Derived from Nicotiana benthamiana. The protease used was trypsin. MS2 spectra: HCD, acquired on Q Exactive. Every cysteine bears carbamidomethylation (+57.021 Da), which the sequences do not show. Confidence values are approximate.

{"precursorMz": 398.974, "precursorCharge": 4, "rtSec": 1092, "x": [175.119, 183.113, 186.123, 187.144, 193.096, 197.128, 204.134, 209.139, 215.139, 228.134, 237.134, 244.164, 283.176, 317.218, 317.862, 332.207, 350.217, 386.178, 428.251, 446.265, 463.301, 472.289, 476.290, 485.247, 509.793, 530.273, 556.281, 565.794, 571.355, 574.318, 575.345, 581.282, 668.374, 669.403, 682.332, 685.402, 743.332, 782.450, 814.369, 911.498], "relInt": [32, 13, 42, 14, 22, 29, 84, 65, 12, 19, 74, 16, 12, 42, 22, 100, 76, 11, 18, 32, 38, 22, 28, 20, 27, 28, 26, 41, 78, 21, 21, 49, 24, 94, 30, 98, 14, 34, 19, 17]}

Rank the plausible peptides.
HVLLAVRNDEELGK
Assignment confidence: very high

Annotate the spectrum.
| m/z | ion |
|---|---|
| 186.123 | y2-H2O |
| 204.134 | y2 |
| 209.139 | a2 |
| 237.134 | b2 |
| 317.218 | y3 |
| 332.207 | b3-H2O |
| 350.217 | b3 |
| 386.178 | internal-RND |
| 428.251 | y4-H2O |
| 463.301 | b4 |
| 485.247 | internal-VRND |
| 509.793 | b9^2 |
| 530.273 | y9^2 |
| 565.794 | y10^2 |
| 574.318 | b10^2 |

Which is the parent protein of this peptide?
Histone H2A (LOC104247388, A0A1U7YID1, Nicotiana sylvestris), residues 91 to 104 (not unique: other genes encoding it, 8).

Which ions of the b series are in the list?
b2, b3, b4, b9 and b10.

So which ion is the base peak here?
m/z 332.207: b3-H2O, the first 3 residues (HVL), charge 1+ after loss of water.